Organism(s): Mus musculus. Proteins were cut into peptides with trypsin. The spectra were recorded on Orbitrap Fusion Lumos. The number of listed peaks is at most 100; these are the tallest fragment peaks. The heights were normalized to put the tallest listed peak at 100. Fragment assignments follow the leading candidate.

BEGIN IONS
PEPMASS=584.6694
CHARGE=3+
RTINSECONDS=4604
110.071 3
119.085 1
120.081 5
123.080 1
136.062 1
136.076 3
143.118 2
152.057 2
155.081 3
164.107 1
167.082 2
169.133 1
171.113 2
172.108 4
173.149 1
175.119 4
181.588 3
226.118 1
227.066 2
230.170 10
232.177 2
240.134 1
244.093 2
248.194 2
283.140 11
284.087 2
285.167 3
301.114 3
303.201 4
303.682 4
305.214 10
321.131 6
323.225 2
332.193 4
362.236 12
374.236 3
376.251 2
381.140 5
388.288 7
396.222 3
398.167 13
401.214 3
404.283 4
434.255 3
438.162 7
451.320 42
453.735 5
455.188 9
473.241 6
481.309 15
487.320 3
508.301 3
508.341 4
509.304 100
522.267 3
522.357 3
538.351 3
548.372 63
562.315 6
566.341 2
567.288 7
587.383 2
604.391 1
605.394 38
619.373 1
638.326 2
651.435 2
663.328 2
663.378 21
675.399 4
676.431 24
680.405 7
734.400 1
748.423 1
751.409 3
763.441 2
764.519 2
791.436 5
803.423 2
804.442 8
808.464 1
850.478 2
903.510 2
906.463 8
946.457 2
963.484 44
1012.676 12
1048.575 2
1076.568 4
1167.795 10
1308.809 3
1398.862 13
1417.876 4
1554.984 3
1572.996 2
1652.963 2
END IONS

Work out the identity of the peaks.
451.320: y1 +K(+304.21); 548.372: y2 +P; 605.394: y3 +G; 303.201: y3++; 676.431: y4 +A; 362.236: b1 +(+304.21)-G; 509.304: b2 +F; 663.378: b4 +PG; 791.436: b5 +Q; 906.463: b6 +D; 963.484: b7 +G; 1076.568: b8 +L; 587.383: y3-H2O; 946.457: b7-NH3; 481.309: a2; 763.441: a5; 1048.575: a8; 143.118: internal-GL-CO; 155.081: internal-PG; 171.113: internal-GL; 226.118: internal-AGP; 244.093: internal-QD; 283.140: internal-PGQ; 301.114: internal-GQD; 398.167: internal-PGQD; 455.188: internal-PGQDG; 120.081: immonium F; 305.214: intact tag

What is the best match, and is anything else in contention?
1) (+304.21)-GFPGQDGLAGPK(+304.21) | 99%

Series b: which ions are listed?
b1, b2, b4, b5, b6, b7 and b8.

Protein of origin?
Collagen alpha-1(II) chain (Col2a1, P28481), residues 516 to 527.

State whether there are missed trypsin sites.
None.